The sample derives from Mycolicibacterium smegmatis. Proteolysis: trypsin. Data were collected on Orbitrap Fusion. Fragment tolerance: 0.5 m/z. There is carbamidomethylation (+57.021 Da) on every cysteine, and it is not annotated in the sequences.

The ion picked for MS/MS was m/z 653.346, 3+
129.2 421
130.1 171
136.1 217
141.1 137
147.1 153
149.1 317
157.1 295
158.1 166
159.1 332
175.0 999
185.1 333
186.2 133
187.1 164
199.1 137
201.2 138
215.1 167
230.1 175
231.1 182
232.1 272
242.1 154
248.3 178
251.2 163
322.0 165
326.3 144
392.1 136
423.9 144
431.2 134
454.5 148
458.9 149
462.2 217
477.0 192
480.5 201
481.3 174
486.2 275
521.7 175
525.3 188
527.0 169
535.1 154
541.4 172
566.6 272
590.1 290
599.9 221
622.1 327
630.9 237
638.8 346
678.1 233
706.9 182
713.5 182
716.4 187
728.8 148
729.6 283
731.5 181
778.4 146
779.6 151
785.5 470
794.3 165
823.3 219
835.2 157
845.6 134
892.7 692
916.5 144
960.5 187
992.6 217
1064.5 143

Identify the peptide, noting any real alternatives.
TRRPSVCNAAETLLVDR
ID confidence: 99%

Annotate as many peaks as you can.
175.0 = y1, 892.7 = b16 2+, 785.5 = b14 2+, 622.1 = b11 2+, 157.1 = y1-H2O, 716.4 = y6, 230.1 = a2, 521.7 = b9 2+, 835.2 = b15 2+, 458.9 = y8 2+, 728.8 = b13 2+, 916.5 = y8, 845.6 = y7